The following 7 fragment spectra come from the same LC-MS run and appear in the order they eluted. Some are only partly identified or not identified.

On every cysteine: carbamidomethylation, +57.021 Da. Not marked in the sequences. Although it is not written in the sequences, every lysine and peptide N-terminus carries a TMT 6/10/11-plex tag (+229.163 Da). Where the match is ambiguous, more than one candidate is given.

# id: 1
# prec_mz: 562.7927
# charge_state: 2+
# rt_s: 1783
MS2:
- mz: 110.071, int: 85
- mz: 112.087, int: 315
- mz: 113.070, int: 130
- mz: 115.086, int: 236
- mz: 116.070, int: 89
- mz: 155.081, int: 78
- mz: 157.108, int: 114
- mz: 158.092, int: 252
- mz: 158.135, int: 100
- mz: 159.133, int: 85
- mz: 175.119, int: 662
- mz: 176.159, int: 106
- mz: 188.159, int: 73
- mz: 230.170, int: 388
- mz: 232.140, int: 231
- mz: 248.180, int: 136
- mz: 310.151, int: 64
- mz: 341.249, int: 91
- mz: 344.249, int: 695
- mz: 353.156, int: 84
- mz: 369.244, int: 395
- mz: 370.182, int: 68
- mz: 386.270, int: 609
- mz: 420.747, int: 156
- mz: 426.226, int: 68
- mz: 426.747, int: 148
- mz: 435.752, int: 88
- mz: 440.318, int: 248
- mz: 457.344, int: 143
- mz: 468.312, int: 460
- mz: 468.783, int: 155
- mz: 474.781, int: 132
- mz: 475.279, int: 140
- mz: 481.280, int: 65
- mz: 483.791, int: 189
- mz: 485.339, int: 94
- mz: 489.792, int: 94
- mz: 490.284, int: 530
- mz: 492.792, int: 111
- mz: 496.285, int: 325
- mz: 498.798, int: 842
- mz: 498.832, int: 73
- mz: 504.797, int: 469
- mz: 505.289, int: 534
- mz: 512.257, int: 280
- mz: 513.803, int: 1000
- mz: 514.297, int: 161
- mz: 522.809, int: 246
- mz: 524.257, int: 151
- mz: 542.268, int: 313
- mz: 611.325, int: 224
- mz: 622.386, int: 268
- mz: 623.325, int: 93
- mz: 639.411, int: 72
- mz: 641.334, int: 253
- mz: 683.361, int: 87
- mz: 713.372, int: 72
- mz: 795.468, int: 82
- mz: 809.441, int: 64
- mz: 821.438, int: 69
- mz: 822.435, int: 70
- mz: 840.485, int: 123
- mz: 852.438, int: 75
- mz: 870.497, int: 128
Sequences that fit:
1) RVPGSS[Phospho]GR (likely)
2) RVPGS[Phospho]SGR (unlikely)
Precursor neutral mass: 1123.571 Da
Peak annotations for the leading candidate:
m/z 112.087: imm(R-NH3)
m/z 157.108: y1-H2O
m/z 158.092: y1-NH3
m/z 175.119: y1
m/z 230.170: cleaved tag
m/z 232.140: y2
m/z 386.270: b1
m/z 426.747: b7-H3PO4²⁺
m/z 457.344: a2
m/z 468.312: b2-NH3
m/z 485.339: b2
m/z 513.803: precursor-H3PO4²⁺
m/z 542.268: y6-H3PO4
m/z 622.386: b4-NH3
m/z 639.411: b4
m/z 641.334: y7-H3PO4
m/z 795.468: b6-H3PO4

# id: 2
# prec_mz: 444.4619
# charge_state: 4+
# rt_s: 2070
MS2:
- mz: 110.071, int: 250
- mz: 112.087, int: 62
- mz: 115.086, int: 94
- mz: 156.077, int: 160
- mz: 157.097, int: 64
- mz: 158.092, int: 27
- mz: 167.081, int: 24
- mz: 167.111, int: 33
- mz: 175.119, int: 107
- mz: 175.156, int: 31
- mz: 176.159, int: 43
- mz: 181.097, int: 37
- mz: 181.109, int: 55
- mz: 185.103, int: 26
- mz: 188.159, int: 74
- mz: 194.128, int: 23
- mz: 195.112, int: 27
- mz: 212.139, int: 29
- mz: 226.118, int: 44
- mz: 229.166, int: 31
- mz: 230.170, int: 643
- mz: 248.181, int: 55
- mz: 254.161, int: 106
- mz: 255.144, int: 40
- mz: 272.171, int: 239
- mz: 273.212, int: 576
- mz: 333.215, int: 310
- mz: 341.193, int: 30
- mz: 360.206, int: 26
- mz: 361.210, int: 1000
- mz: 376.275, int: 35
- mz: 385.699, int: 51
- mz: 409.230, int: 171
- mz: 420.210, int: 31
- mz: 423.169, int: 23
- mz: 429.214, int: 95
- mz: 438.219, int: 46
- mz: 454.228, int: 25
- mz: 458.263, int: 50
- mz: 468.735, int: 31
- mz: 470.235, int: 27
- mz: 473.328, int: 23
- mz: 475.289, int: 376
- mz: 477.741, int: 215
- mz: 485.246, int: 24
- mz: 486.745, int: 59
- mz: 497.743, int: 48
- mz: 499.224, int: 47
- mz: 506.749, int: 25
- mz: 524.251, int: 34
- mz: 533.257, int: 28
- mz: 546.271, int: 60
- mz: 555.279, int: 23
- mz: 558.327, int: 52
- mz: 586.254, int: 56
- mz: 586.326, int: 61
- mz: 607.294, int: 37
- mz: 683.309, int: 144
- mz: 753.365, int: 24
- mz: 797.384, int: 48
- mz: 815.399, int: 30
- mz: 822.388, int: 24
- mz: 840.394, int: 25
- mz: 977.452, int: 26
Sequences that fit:
1) MPQPSSGRES[Phospho]PRH (probable)
2) MPQPSS[Phospho]GRESPRH (unlikely)
PTMs: phosphorylation on S10 | Calculated mass: 1773.8185 Da | Share of listed intensity explained: 47% | Precursor neutral mass: 1773.818 Da
Peak annotations for the leading candidate:
m/z 110.071: imm(H)
m/z 112.087: imm(R-NH3)
m/z 156.077: y1
m/z 230.170: cleaved tag
m/z 333.215: a1
m/z 361.210: b1
m/z 409.230: y3
m/z 454.228: y8-H3PO4²⁺
m/z 458.263: b2
m/z 485.246: internal PSSGR
m/z 497.743: y9-H3PO4²⁺
m/z 546.271: y10-H3PO4²⁺
m/z 558.327: a3
m/z 586.254: y10-H2O²⁺
m/z 586.326: b3
m/z 607.294: y5-H3PO4

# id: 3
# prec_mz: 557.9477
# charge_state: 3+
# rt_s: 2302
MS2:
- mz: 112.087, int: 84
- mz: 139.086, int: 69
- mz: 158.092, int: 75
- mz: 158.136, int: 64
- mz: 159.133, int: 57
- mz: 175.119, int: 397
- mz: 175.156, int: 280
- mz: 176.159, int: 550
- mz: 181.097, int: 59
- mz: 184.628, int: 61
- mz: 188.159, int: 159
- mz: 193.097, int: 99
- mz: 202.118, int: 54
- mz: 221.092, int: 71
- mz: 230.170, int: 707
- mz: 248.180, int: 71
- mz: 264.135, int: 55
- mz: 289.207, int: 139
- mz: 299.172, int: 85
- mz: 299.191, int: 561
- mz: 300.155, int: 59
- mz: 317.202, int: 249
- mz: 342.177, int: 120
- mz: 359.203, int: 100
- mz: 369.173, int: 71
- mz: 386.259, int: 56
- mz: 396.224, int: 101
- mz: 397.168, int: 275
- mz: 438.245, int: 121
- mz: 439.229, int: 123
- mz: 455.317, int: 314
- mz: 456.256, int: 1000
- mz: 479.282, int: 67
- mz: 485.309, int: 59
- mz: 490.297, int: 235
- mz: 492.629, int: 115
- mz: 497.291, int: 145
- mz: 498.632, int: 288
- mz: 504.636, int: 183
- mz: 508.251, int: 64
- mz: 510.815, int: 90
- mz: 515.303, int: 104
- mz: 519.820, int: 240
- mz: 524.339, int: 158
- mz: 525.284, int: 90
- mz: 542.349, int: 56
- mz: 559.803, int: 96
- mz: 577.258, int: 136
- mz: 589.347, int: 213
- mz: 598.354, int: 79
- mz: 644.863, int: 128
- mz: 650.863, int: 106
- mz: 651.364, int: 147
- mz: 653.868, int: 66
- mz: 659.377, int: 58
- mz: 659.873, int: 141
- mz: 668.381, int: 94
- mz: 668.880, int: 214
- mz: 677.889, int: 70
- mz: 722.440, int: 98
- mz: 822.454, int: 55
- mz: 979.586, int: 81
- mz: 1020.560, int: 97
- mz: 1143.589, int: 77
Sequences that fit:
1) S[Phospho]PTPKS[Phospho]PPSR (confident)
PTMs: phosphorylation on S1 and phosphorylation on S6 | Calculated mass: 1670.8200 Da | Share of listed intensity explained: 39% | Precursor neutral mass: 1670.821 Da
Peak annotations:
m/z 112.087: imm(R-NH3)
m/z 158.092: y1-NH3
m/z 175.119: y1
m/z 230.170: cleaved tag
m/z 342.177: y3-NH3
m/z 359.203: y3
m/z 369.173: a1
m/z 397.168: b1
m/z 438.245: y4-H2O
m/z 439.229: y4-NH3
m/z 456.256: y4
m/z 490.297: y7-H3PO4²⁺
m/z 497.291: b3-H3PO4
m/z 559.803: b6-H3PO4²⁺
m/z 577.258: b3-H2O
m/z 589.347: y9-H3PO4²⁺
m/z 979.586: y7-H3PO4

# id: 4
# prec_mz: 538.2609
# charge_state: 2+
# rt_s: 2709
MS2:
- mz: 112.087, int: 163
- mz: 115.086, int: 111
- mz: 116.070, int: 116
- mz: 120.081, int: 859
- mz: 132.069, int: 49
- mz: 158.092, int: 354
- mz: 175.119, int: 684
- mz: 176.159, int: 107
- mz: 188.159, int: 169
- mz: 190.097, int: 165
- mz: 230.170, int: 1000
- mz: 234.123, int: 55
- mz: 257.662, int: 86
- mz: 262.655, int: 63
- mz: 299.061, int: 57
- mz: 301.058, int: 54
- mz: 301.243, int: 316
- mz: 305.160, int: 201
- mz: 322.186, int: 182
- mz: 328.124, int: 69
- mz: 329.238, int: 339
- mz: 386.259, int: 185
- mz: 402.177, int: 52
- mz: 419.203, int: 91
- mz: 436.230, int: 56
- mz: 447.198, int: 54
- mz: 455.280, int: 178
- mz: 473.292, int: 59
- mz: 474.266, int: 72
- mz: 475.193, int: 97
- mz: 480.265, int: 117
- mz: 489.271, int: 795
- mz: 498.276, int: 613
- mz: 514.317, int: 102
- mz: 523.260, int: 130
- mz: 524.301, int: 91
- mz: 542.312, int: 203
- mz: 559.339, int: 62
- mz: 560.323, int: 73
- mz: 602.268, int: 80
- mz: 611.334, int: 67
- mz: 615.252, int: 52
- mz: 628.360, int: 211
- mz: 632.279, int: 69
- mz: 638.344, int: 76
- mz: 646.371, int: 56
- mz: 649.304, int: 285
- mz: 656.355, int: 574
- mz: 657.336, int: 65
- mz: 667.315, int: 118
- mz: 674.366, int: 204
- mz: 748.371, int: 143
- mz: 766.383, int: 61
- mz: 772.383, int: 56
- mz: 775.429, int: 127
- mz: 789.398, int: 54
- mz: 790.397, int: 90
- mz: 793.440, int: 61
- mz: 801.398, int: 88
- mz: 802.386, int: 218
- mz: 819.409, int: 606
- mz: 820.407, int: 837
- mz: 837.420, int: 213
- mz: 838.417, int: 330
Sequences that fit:
1) VGS[Phospho]SNFR (likely)
2) VGSS[Phospho]NFR (unlikely)
Precursor neutral mass: 1074.507 Da
Peak annotations for the leading candidate:
m/z 112.087: imm(R-NH3)
m/z 120.081: imm(F)
m/z 158.092: y1-NH3
m/z 175.119: y1
m/z 230.170: cleaved tag
m/z 301.243: a1
m/z 305.160: y2-NH3
m/z 322.186: y2
m/z 329.238: b1
m/z 386.259: b2
m/z 419.203: y3-NH3
m/z 436.230: y3
m/z 455.280: b3-H3PO4
m/z 489.271: precursor-H3PO4²⁺
m/z 523.260: y4
m/z 542.312: b4-H3PO4
m/z 649.304: y6-H3PO4
m/z 656.355: b5-H3PO4

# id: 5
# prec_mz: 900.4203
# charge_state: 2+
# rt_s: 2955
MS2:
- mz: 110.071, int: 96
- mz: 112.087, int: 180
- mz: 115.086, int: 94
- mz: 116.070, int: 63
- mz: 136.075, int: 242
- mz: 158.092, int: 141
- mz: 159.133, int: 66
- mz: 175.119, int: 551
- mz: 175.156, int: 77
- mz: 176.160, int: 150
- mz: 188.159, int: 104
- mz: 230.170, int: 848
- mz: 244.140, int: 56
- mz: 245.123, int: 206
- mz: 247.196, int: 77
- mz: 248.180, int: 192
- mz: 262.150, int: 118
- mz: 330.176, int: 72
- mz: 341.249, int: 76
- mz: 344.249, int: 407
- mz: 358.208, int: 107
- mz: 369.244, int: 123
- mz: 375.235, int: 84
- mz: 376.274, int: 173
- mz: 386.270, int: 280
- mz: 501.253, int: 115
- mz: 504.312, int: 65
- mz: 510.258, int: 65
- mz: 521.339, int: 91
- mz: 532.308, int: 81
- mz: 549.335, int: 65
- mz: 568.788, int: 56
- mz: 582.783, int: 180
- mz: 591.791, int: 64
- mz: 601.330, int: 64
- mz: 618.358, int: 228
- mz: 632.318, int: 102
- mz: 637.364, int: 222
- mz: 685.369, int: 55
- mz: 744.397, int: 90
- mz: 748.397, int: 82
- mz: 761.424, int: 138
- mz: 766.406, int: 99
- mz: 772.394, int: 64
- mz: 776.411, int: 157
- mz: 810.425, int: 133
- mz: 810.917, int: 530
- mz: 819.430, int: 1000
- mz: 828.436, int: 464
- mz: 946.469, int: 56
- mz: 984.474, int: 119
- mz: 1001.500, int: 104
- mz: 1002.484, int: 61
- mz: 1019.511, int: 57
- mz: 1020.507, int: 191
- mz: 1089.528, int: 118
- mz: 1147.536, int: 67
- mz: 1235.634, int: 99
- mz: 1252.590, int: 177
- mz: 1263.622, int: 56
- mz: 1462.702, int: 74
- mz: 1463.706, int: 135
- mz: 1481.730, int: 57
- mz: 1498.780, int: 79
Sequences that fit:
1) RYS[Phospho]GNM[Oxidation]EYVISR (confident)
PTMs: phosphorylation on S3 and oxidation on M6 | Calculated mass: 1798.8276 Da | Share of listed intensity explained: 38% | Precursor neutral mass: 1798.826 Da
Peak annotations:
m/z 112.087: imm(R-NH3)
m/z 136.075: imm(Y)
m/z 158.092: y1-NH3
m/z 175.119: y1
m/z 230.170: cleaved tag
m/z 244.140: y2-H2O
m/z 245.123: y2-NH3
m/z 262.150: y2
m/z 358.208: y3-NH3
m/z 375.235: y3
m/z 386.270: b1
m/z 521.339: a2
m/z 532.308: b2-NH3
m/z 549.335: b2
m/z 618.358: b3-H3PO4
m/z 637.364: y5
m/z 748.397: y6-H2O
m/z 766.406: y6
m/z 1020.507: y9-CH4SO

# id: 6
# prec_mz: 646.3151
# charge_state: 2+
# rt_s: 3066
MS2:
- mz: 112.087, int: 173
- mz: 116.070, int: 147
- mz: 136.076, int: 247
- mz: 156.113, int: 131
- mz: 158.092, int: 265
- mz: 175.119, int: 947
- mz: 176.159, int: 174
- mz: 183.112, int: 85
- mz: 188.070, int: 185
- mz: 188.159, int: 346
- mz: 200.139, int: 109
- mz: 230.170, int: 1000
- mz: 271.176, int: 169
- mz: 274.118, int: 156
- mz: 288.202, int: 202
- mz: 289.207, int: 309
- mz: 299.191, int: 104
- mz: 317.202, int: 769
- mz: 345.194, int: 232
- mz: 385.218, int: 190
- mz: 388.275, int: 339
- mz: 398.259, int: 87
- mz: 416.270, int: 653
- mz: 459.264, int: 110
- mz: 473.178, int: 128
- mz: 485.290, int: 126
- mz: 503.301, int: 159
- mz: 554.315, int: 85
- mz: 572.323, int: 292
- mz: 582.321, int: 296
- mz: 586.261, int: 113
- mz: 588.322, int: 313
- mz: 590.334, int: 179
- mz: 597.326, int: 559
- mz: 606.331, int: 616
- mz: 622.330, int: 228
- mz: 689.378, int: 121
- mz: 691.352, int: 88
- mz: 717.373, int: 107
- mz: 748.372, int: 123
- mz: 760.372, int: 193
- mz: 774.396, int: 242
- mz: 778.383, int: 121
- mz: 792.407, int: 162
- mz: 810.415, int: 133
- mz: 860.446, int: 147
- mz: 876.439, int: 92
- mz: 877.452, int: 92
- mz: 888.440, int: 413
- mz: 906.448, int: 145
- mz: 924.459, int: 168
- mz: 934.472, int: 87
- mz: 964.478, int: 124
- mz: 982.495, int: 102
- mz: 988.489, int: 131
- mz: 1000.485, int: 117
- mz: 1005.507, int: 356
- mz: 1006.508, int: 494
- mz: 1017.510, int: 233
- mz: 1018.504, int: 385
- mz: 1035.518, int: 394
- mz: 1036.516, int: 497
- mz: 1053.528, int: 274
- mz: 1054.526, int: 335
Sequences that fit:
1) SVSS[Phospho]YGNIR (confident)
PTMs: phosphorylation on S4 | Calculated mass: 1290.6172 Da | Share of listed intensity explained: 46% | Precursor neutral mass: 1290.616 Da
Peak annotations:
m/z 112.087: imm(R-NH3)
m/z 136.076: imm(Y)
m/z 158.092: y1-NH3
m/z 175.119: y1
m/z 230.170: cleaved tag
m/z 271.176: y2-NH3
m/z 288.202: y2
m/z 289.207: a1
m/z 317.202: b1
m/z 385.218: y3-NH3
m/z 388.275: a2
m/z 398.259: b2-H2O
m/z 416.270: b2
m/z 459.264: y4
m/z 485.290: b3-H2O
m/z 503.301: b3
m/z 572.323: b4-H3PO4
m/z 597.326: precursor-H3PO4²⁺
m/z 622.330: y5
m/z 691.352: y6-H3PO4
m/z 778.383: y7-H3PO4
m/z 792.407: b6-H3PO4
m/z 877.452: y8-H3PO4
m/z 906.448: b7-H3PO4

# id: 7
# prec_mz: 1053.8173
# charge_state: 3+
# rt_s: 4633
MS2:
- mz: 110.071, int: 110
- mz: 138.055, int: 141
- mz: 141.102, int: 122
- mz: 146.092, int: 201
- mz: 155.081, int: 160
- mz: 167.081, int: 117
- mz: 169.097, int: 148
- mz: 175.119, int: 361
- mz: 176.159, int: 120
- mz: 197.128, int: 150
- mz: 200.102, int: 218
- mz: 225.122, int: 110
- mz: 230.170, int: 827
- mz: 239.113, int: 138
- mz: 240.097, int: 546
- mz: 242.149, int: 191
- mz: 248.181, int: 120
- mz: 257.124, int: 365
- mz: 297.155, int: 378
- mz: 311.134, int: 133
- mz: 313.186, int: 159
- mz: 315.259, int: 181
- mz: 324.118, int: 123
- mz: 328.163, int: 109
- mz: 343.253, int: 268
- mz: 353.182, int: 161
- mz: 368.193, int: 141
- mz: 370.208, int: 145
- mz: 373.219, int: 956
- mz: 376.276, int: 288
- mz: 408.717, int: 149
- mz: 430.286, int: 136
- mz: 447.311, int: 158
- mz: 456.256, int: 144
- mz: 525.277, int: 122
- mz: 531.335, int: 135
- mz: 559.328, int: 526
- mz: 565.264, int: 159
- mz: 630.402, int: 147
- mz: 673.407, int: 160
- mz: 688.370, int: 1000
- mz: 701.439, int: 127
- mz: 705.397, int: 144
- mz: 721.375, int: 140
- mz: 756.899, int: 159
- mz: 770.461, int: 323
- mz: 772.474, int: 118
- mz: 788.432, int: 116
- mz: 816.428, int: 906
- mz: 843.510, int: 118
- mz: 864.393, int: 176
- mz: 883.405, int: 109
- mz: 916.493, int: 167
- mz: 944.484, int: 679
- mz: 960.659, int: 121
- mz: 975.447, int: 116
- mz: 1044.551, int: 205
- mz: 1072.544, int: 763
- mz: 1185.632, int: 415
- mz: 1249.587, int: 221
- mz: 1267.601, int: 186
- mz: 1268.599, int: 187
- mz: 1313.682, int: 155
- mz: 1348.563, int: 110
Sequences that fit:
1) ISEEQQQLQQALAPAQASSNSS[Phospho]T[Phospho]PTR (unlikely)
2) ISEEQQQLQQALAPAQAS[Phospho]SNSST[Phospho]PTR (unlikely)
3) ISEEQQQLQQALAPAQASS[Phospho]NSST[Phospho]PTR (unlikely)
4) ISEEQQQLQQALAPAQASSNS[Phospho]ST[Phospho]PTR (unlikely)
Precursor neutral mass: 3158.430 Da
Peak annotations for the leading candidate:
m/z 141.102: internal AP-CO
m/z 169.097: internal AP
m/z 175.119: y1
m/z 200.102: internal QA
m/z 230.170: cleaved tag
m/z 242.149: internal QL
m/z 257.124: internal QQ
m/z 297.155: internal PAQ
m/z 313.186: internal QAL
m/z 315.259: a1
m/z 328.163: internal QQA
m/z 343.253: b1
m/z 368.193: internal APAQ
m/z 370.208: internal QQL
m/z 373.219: y3
m/z 430.286: b2
m/z 456.256: y4-H3PO4
m/z 531.335: a3
m/z 559.328: b3
m/z 688.370: b4
m/z 788.432: a5
m/z 816.428: b5
m/z 916.493: a6
m/z 944.484: b6
m/z 1044.551: a7
m/z 1072.544: b7
m/z 1185.632: b8
m/z 1313.682: b9

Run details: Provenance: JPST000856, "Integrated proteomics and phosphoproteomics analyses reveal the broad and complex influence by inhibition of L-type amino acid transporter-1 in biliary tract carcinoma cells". organism=Homo sapiens. Proteins were subjected to digestion with trypsin. Data acquired on Q Exactive.